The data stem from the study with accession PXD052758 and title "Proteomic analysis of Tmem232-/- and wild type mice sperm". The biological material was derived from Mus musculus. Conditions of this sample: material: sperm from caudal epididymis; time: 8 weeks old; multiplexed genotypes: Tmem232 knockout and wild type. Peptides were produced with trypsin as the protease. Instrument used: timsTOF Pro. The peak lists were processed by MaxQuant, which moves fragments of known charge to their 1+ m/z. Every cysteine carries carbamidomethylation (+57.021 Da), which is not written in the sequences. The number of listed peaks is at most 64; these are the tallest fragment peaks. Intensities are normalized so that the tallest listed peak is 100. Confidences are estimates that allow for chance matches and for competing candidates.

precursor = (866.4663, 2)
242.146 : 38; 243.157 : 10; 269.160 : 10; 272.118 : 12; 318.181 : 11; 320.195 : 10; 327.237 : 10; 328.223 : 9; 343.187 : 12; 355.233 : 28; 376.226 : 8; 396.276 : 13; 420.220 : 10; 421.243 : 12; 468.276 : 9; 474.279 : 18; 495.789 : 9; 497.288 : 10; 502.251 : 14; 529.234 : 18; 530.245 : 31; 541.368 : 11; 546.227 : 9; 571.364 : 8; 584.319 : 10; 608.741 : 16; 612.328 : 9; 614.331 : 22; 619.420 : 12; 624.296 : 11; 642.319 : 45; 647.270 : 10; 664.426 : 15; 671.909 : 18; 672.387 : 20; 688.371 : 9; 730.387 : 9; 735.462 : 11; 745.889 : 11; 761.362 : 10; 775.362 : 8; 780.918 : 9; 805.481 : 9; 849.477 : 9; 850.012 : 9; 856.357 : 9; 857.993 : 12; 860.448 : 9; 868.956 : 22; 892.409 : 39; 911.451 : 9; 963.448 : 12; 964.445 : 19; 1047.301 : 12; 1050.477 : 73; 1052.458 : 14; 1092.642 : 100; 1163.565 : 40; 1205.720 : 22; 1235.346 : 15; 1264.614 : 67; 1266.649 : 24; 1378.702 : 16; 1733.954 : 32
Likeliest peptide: LQLLTLSAMCQNLAR (prob. 99%)
Theoretical neutral mass: 1730.9171 Da
Explained intensity: 31%
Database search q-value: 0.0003
Protein: Phosphatidylinositol 4-phosphate 3-kinase C2 domain-containing subunit alpha (Pik3c2a, Q61194)
Position in protein: 506-520
Species: Mus musculus
Residues whose order the peaks leave open: L1-Q2, C10-R15
Fragment ions: 242.15 [b2], 327.24 [a3], 328.22 [LLT internal], 355.23 [b3], 584.32 [y5-NH3], 624.30 [y11-NH3++], 745.89 [y13++], 761.36 [y6], 892.41 [y7], 963.45 [y8], 1050.48 [y9], 1163.57 [y10], 1264.61 [y11]